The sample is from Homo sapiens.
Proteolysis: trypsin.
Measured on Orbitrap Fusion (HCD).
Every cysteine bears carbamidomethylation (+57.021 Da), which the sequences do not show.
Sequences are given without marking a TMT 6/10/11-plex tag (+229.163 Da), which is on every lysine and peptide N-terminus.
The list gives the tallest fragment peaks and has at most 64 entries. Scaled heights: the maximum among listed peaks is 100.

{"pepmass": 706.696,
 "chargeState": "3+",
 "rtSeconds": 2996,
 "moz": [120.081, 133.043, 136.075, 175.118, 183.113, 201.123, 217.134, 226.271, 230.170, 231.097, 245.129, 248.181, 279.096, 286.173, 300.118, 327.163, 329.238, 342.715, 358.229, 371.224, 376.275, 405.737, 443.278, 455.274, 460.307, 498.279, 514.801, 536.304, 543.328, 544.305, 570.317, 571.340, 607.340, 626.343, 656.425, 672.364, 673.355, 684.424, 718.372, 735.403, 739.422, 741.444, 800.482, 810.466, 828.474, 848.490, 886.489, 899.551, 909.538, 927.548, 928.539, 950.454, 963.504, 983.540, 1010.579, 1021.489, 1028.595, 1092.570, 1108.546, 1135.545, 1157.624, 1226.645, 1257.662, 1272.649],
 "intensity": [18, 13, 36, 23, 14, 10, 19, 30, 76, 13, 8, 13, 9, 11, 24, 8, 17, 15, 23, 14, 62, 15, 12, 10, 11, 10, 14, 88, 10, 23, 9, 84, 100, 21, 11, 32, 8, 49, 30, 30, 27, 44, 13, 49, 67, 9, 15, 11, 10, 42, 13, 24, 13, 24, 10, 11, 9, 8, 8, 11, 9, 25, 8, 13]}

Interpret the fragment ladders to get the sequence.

With m/z 706.696 and charge 3+, the precursor has a neutral mass of 2117.066 Da.

y series (read from the C-terminus; start 19.018, water plus a proton):
y1 175.118: +156.100 = R
y 498.279: +323.161 = a gap that this step does not resolve
y 626.343: +128.064 = Q
y 739.422: +113.079 = L/I
y 886.489: +147.067 = F
y 983.540: +97.051 = P
From the last y ion to the intact peptide (MH+): 1134.53 = a gap that this step does not resolve

b series, reading in from the N-terminus, initial value a proton (1.007):
b1 358.229: +357.222 = Q with the terminal +229.16
b2 544.305: +186.076 = W
b3 672.364: +128.059 = Q
b5 950.454: +278.090 = a gap that could be D + Y, or F + M, or M + M(+15.99)
b6 1021.489: +71.035 = A
b7 1135.545: +114.056 = N

Together the steps give QWQ[gap 278.090]ANPFLQ[gap 323.161]R, with each open stretch written as its mass. Each L may be isoleucine.

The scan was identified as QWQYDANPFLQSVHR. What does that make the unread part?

- YD: calculated 278.090, observed 278.090
- SVH: calculated 323.159, observed 323.161
Calculated mass 2117.065 Da; observed 2117.066 Da.

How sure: almost certain
Fragment matches:
- imm(F), 120.081
- imm(Y), 136.075
- y1, 175.118
- intact tag, 230.170
- b1, 358.229
- y4, 498.279
- b2, 544.305
- y5, 626.343
- b3, 672.364
- y6, 739.422
- y7, 886.489
- b5, 950.454
- y8, 983.540
- b6, 1021.489
- b7, 1135.545